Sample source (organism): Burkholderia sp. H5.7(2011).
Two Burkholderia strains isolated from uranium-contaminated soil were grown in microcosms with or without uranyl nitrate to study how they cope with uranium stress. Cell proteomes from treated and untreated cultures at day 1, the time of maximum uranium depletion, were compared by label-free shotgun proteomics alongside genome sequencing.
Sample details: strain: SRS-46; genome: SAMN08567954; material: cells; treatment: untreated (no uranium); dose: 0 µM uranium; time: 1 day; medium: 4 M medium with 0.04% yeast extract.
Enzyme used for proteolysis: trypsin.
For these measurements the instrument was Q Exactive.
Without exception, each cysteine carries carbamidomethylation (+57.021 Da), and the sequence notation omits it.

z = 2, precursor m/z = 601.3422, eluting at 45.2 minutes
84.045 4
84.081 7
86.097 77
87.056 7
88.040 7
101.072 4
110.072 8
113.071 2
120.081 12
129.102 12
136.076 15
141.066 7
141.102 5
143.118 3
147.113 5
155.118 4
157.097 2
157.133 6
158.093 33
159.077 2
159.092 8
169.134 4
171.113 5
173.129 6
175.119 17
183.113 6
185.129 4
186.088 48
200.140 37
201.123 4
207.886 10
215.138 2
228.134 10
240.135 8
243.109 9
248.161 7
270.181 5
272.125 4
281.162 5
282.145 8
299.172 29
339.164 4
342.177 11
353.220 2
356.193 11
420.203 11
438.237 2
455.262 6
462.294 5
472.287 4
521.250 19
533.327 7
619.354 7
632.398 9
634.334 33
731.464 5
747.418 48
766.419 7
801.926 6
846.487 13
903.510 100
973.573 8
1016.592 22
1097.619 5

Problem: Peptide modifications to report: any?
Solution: No reportable modification.

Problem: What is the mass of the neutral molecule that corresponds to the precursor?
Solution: First m/z − 1.00728, then × 2: 1200.670 Da.

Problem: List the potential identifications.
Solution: NAIGVILTGMGR
P(correct): 0.99

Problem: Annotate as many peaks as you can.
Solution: 903.51: y_9, 86.10: imm L/I, 747.42: y_7, 186.09: b_2, 158.09: a_2, 634.33: y_6, 299.17: b_3, 1016.59: y_10, 521.25: y_5, 175.12: y_1, 846.49: y_8, 129.10: int. GV-CO, 420.20: y_4, 356.19: b_4, 282.15: b_3-NH3, 87.06: a_1, 141.07: int. TG-H2O, 157.13: int. AI-CO, 455.26: b_5, 270.18: int. IGV, 171.11: int. IG, 281.16: b_3-H2O, 185.13: int. AI, 339.16: b_4-NH3, 143.12: int. IG-CO, 438.24: b_5-NH3, 215.14: int. LT, 159.08: int. TG, 157.10: int. GV